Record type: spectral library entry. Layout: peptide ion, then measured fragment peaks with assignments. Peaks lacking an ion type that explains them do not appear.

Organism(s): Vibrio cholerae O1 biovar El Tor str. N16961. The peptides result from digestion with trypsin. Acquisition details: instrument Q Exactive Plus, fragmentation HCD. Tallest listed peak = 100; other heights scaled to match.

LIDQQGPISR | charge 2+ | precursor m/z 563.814
```
mz:262.150 i:29 ion:y2+
mz:342.203 i:5 ion:b3+
mz:372.150 i:4 ion:DQQ internal
mz:472.285 i:14 ion:y4+
mz:512.277 i:3 ion:y5-NH3+
mz:529.307 i:50 ion:y5+
mz:640.340 i:7 ion:y6-NH3+
mz:657.365 i:28 ion:y6+
mz:767.407 i:3 ion:y7-H2O+
mz:768.398 i:12 ion:y7-NH3+
mz:785.424 i:27 ion:y7+
mz:882.443 i:3 ion:y8-H2O+
mz:883.424 i:9 ion:y8-NH3+
mz:900.450 i:100 ion:y8+
mz:952.512 i:2 ion:b9+
mz:1013.536 i:6 ion:y9+
```
Certainty: 99%

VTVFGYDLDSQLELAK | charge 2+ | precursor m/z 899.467
```
mz:101.071 i:28 ion:Imm-Q
mz:120.080 i:30 ion:Imm-F
mz:129.102 i:19 ion:y1-H2O+
mz:130.086 i:10 ion:y1-NH3+
mz:136.075 i:25 ion:Imm-Y
mz:147.112 i:26 ion:y1+
mz:173.128 i:27 ion:a2+
mz:183.112 i:44 ion:b2-H2O+
mz:201.122 i:46 ion:b2+
mz:205.096 i:9 ion:FG internal
mz:218.149 i:15 ion:y2+
mz:219.148 i:27 ion:VF-CO internal
mz:243.133 i:10 ion:LE internal
mz:247.143 i:11 ion:VF internal
mz:282.180 i:100 ion:b3-H2O+
mz:300.190 i:11 ion:b3+
mz:304.164 i:9 ion:VFG internal
mz:331.232 i:31 ion:y3+
mz:405.212 i:10 ion:TVFG internal
mz:460.275 i:21 ion:y4+
mz:483.186 i:14 ion:FGYD internal
mz:573.359 i:17 ion:y5+
mz:788.448 i:39 ion:y7+
mz:903.475 i:37 ion:y8+
mz:1016.560 i:30 ion:y9+
mz:1131.583 i:55 ion:y10+
mz:1294.650 i:32 ion:y11+
mz:1351.667 i:78 ion:y12+
mz:1498.735 i:38 ion:y13+
```
Certainty: 99%